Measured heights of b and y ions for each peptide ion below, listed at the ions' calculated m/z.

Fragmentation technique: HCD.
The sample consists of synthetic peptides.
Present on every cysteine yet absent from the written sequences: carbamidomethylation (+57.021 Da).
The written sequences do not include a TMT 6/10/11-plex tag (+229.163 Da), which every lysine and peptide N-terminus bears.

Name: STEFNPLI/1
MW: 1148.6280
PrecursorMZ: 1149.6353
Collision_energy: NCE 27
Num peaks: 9
317.202 4 b1
342.239 5 y3
418.250 5 b2
456.282 2 y4
547.292 21 b3
694.361 29 b4
808.404 100 b5
905.457 10 b6
1018.541 33 b7

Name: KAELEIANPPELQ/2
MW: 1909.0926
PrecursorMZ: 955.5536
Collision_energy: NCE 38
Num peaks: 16
147.076 14 y1
260.160 15 y2
486.256 22 y4
571.863 35 b6²⁺
583.309 100 y5
587.428 22 b1
607.381 38 b7²⁺
658.465 9 b2
664.403 38 b8²⁺
712.929 2 b9²⁺
787.508 20 b3
900.592 12 b4
1029.635 40 b5
1142.719 17 b6
1213.756 15 b7
1327.799 27 b8

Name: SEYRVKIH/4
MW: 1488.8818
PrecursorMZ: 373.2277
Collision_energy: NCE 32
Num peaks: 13
156.077 100 y1
317.202 17 b1
348.889 34 y6³⁺
363.247 8 y4²⁺
383.208 17 b4²⁺
407.917 44 b6³⁺
441.298 4 y5²⁺
445.611 38 b7³⁺
446.245 71 b2
522.829 5 y6²⁺
587.351 10 y7²⁺
609.308 7 b3
611.371 6 b6²⁺

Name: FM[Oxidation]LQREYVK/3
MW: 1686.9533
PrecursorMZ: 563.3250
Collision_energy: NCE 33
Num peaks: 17
238.176 4 y2²⁺
376.276 100 y1
377.239 19 b1
461.263 23 b5²⁺
462.279 10 y5²⁺
475.344 69 y2
524.274 28 b2
525.784 12 b6²⁺
526.309 17 y6²⁺
582.851 27 y7²⁺
607.315 7 b7²⁺
637.358 15 b3
638.407 58 y3
656.368 7 y8²⁺
656.850 6 b8²⁺
765.417 46 b4
767.450 90 y4

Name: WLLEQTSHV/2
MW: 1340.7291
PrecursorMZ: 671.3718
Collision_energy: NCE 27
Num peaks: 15
255.145 86 y2
342.177 32 y3
416.250 10 b1
443.225 13 y4
529.334 12 b2
571.283 9 y5
612.832 100 b8²⁺
642.418 17 b3
700.326 5 y6
771.460 26 b4
813.410 4 y7
899.519 20 b5
926.494 5 y8
1000.567 29 b6
1087.599 53 b7

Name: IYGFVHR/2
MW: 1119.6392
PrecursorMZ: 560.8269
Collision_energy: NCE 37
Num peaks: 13
175.119 100 y1
312.178 7 y2
343.254 29 b1
411.246 4 y3
473.771 4 b6²⁺
506.318 15 b2
558.315 6 y4
563.339 20 b3
615.336 11 y5
710.407 60 b4
778.399 33 y6
809.476 47 b5
946.535 13 b6

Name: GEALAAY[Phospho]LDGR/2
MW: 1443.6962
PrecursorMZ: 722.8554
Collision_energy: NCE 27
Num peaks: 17
175.119 6 y1
232.140 100 y2
287.192 2 b1
347.167 3 y3
416.234 10 b2
460.251 2 y4
487.271 7 b3
600.355 11 b4
671.393 7 b5
703.281 1 y5
742.430 6 b6
774.318 2 y6
845.355 5 y7
958.439 3 y8
1029.476 4 y9
1098.543 2 b8
1213.570 28 b9

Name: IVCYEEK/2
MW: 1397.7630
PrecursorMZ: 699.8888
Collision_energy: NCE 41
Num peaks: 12
343.254 100 b1
376.276 63 y1
442.323 46 b2
505.318 39 y2
602.353 31 b3
634.361 20 y3
765.417 15 b4
797.424 33 y4
894.459 28 b5
957.455 38 y5
1023.502 12 b6
1056.523 37 y6

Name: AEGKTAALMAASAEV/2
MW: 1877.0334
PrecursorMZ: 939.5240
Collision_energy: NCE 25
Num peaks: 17
247.129 1 y2
430.250 4 b2
544.329 2 b7²⁺
600.871 10 b8²⁺
666.391 17 b9²⁺
701.910 29 b10²⁺
737.429 50 b11²⁺
780.945 38 b12²⁺
816.463 37 b13²⁺
880.984 100 b14²⁺
1016.614 3 b6
1087.651 3 b7
1200.735 4 b8
1331.776 4 b9
1402.813 2 b10
1448.798 2 y13
1560.882 2 b12

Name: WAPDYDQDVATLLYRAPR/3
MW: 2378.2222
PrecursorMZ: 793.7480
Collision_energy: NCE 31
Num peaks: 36
175.119 16 y1
250.159 1 y4²⁺
272.172 10 y2
331.690 2 y5²⁺
343.209 14 y3
416.250 45 b1
444.774 3 y7²⁺
487.287 68 b2
495.298 4 y8²⁺
499.310 3 y4
530.817 7 y9²⁺
580.351 100 y10²⁺
637.864 5 y11²⁺
662.373 4 y5
699.366 53 b4
701.894 75 y12²⁺
775.457 9 y6
840.939 67 y14²⁺
862.430 22 b5
888.541 5 y7
898.452 4 y15²⁺
946.979 53 y16²⁺
977.457 49 b6
982.497 39 y17²⁺
989.589 6 y8
1019.018 9 b15²⁺
1054.536 5 b16²⁺
1060.626 9 y9
1103.062 10 b17²⁺
1105.515 7 b7
1159.695 6 y10
1220.542 51 b8
1319.611 3 b9
1390.648 3 b10
1402.780 2 y12
1491.695 2 b11

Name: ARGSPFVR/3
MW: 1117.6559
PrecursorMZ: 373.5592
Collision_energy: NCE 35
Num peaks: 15
175.119 100 y1
229.158 15 b2²⁺
257.669 18 b3²⁺
259.658 18 y4²⁺
274.187 14 y2
301.185 28 b4²⁺
349.711 7 b5²⁺
421.256 35 y3
423.245 28 b6²⁺
472.779 5 b7²⁺
518.309 41 y4
605.341 4 y5
662.362 17 y6
698.415 3 b5
845.483 6 b6